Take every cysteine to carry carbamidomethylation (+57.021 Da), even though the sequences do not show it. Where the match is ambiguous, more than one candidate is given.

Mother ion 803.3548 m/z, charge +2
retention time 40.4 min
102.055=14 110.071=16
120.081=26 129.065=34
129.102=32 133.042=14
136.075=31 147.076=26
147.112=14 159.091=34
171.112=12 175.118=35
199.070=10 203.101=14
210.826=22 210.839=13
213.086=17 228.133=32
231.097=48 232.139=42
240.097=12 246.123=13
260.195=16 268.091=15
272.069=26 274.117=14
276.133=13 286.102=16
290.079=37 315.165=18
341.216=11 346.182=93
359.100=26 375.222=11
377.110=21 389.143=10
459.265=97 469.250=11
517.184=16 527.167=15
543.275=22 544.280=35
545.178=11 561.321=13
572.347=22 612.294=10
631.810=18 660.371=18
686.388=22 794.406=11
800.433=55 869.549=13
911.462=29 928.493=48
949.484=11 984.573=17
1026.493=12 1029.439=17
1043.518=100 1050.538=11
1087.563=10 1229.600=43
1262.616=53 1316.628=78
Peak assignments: 175.118: y_1; 232.139: y_2; 346.182: y_3; 459.265: y_4; 572.347: y_5; 686.388: y_6; 800.433: y_7; 928.493: y_8; 1043.518: y_9; 1229.600: y_10; 1316.628: y_11; 290.079: b_2; 377.110: b_3; 911.462: y_8-NH3; 1026.493: y_9-NH3; 272.069: b_2-H2O; 359.100: b_3-H2O; 545.178: b_4-H2O; 102.055: a_1; 228.133: internal NI; 246.123: internal SW-CO; 274.117: internal SW; 341.216: internal NII; 389.143: internal SWD; 133.042: imm. C(cam); 159.091: imm. W
Possible sequences:
#1 ECSWDQNNIINGR 99%
Elemental formula: C65H100N22O24S | Calculated monoisotopic mass: 1604.7002 Da | Intensity explained: 57% | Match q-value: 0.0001 | Protein match: chitinase (LOC116287430, A0A6P8H3E3) | Position in protein: 320-332 | Precursor neutral mass: 1604.695 Da | Residues the ladder does not order: E1-C2

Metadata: The sample derives from Actinia fragacea. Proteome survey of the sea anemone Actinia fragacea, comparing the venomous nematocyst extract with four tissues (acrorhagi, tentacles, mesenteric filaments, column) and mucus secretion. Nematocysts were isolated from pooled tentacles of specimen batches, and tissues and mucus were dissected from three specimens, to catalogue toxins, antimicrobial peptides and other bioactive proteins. The sample: extract: SDT buffer protein extract, trypsin digest. The protease used was trypsin. Instrument = Q Exactive HF; fragmentation = HCD.